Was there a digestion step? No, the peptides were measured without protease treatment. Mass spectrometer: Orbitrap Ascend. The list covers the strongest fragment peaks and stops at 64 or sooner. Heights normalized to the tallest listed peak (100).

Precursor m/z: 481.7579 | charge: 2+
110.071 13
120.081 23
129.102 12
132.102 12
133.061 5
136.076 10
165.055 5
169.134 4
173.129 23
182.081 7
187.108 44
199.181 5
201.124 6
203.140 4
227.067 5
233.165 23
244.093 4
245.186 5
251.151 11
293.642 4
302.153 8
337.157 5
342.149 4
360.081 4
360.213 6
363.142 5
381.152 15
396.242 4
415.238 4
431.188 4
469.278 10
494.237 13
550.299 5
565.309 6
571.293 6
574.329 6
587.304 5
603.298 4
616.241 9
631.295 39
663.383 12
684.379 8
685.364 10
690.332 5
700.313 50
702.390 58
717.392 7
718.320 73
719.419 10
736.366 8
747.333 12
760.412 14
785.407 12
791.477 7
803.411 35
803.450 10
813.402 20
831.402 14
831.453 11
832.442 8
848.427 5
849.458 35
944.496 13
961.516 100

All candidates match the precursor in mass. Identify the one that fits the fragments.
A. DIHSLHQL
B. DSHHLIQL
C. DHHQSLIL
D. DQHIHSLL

D = DQHIHSLL. The b and y ions that match come to 2 for A, 2 for B, 4 for C and 10 for D.

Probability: 99%
Assignments:
110.071 → imm H
132.102 → y1
227.067 → b2-NH3
244.093 → b2
245.186 → y2
360.213 → y6++
363.142 → b3-H2O
381.152 → b3
415.238 → y7-H2O++
469.278 → y4
494.237 → b4
603.298 → a5
631.295 → b5
690.332 → a6
700.313 → b6-H2O
718.320 → b6
719.419 → y6
813.402 → b7-H2O